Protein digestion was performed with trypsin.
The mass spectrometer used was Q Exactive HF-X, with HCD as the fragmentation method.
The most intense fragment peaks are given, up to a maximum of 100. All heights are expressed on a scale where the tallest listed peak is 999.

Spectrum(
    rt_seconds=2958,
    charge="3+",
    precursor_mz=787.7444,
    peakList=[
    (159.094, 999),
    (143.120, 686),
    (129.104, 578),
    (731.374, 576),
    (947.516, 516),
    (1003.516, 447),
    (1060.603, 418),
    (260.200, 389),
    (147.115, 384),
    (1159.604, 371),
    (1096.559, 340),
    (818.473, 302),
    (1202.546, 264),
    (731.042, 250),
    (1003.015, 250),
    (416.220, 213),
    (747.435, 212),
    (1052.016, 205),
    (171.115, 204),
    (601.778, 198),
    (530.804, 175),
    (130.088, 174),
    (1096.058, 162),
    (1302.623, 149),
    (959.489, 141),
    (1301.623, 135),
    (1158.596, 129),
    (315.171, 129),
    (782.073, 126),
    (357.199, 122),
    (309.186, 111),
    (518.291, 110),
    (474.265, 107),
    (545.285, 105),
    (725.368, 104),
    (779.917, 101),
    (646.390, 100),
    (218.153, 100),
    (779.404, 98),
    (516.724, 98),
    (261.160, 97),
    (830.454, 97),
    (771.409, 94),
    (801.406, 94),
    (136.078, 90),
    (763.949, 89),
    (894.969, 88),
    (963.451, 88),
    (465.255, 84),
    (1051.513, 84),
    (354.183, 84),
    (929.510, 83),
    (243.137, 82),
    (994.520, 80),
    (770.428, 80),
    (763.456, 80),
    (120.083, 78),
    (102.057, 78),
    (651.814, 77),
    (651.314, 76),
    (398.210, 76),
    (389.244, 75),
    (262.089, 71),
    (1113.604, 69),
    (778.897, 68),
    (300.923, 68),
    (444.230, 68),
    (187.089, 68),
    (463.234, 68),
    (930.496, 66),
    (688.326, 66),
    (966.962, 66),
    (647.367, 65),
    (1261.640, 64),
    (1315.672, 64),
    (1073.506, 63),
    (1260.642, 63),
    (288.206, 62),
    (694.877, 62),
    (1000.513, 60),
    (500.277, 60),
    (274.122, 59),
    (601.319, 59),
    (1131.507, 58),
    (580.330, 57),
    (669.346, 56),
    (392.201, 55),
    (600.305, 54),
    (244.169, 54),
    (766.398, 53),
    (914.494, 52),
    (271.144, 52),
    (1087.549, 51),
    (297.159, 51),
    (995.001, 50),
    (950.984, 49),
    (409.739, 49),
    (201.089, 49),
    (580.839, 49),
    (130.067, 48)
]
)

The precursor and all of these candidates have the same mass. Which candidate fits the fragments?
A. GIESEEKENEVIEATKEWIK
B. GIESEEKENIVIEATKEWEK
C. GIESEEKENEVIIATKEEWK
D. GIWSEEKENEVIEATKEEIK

GIWSEEKENEVIEATKEEIK, choice D. Ion types: b and y; matched: 5 for A, 3 for B, 3 for C and 25 for D.

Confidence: 99%
Ion assignments:
imm(W) 159.094
a2 143.120
y1-H2O 129.104
y18 3+ isotope 731.374
y8 947.516
y17 2+ isotope 1003.516
y9 1060.603
y2 260.200
y1 147.115
y18 2+ isotope 1096.559
y7 818.473
b10 1202.546
y18 3+ 731.042
y17 2+ 1003.015
y6 747.435
b18 2+ isotope 1052.016
b2 171.115
b10 2+ 601.778
y9 2+ 530.804
y1-NH3 130.088
y18 2+ 1096.058
b11 isotope 1302.623
b11 1301.623
precursor-NH3 3+ 782.073
b3 357.199
y4 518.291
y8 2+ 474.265
y5 646.390
y14 2+ 830.454
y15 2+ 894.969
y8-H2O 2+ 465.255
b18 2+ 1051.513
y8-H2O 929.510
int(IE) 243.137
imm(E) 102.057
b11 2+ isotope 651.814
b11 2+ 651.314
y3 389.244
b4 444.230
y8-NH3 930.496
b9 1073.506
y4-H2O 500.277
int(WS) 274.122
y18-NH3 2+ 1087.549
y16-NH3 2+ 950.984
y7 2+ 409.739
int(EA) 201.089